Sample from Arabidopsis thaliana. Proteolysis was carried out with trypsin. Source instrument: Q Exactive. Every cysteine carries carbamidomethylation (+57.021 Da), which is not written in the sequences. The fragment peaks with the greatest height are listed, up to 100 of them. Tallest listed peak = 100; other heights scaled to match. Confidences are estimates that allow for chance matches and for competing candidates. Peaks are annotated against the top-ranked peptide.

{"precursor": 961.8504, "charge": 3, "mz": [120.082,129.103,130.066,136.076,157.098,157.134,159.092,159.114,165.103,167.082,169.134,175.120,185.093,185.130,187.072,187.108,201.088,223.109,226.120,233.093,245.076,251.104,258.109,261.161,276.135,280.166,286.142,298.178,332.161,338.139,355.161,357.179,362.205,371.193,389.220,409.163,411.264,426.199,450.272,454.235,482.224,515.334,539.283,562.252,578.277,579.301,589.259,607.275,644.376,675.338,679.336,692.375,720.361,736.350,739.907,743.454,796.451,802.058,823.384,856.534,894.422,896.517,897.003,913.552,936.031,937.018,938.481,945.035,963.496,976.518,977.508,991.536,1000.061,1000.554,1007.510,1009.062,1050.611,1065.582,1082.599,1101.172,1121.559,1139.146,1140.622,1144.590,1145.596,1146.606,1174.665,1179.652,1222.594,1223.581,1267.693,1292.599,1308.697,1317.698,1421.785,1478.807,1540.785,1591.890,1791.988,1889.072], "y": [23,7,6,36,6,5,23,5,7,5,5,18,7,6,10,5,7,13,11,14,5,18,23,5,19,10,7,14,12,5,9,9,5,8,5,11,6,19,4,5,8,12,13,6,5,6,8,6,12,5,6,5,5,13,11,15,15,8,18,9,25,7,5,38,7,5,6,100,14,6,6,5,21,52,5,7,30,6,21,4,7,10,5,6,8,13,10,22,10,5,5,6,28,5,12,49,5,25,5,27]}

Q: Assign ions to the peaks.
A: 120.082 immonium F | 129.103 VG-CO internal | 136.076 immonium Y | 157.098 VG internal | 157.134 AL-CO internal | 159.114 SV-CO internal | 167.082 PS-H2O internal | 175.120 y1 | 185.093 PS internal | 185.130 AL internal | 187.072 GE internal | 187.108 SV internal | 201.088 EA internal | 223.109 a2 | 226.120 QP internal | 233.093 b2-H2O | 251.104 b2 | 258.109 EQ internal | 261.161 LF internal | 276.135 FQ internal | 280.166 PSI-H2O internal | 286.142 VGE internal | 298.178 PSI internal | 332.161 b3-H2O | 357.179 VEQ internal | 371.193 EQL internal | 389.220 LFQ internal | 411.264 PSIL internal | 515.334 y4 | 589.259 b6-H2O | 607.275 b6 | 644.376 y5 | 720.361 b7 | 739.907 y13 2+ | 743.454 y6 | 796.451 y14 2+ | 856.534 y7 | 896.517 y16 2+ | 913.552 y8 | 936.031 y17-H2O 2+ | 945.035 y17 2+ | 1000.061 y18-H2O 2+ | 1000.554 y18-NH3 2+ | 1009.062 y18 2+ | 1050.611 y9 | 1082.599 y19 2+ | 1139.146 y20 2+ | 1174.665 y21 2+ | 1179.652 y10 | 1267.693 y23 2+ | 1308.697 y11 | 1421.785 y12 | 1478.807 y13 | 1591.890 y14 | 1889.072 y17

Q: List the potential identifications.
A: YSVGEALFQPSILGLEEHGIVEQLVR
Estimated probability: 99%

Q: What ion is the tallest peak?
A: Ion y17 2+ is the peak at m/z 945.035: the last 17 residues (PSILGLEEHGIVEQLVR), charge 2+.

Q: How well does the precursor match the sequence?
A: Calculated m/z 961.8465 implies an error of +4.0 ppm.

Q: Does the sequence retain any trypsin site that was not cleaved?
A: No.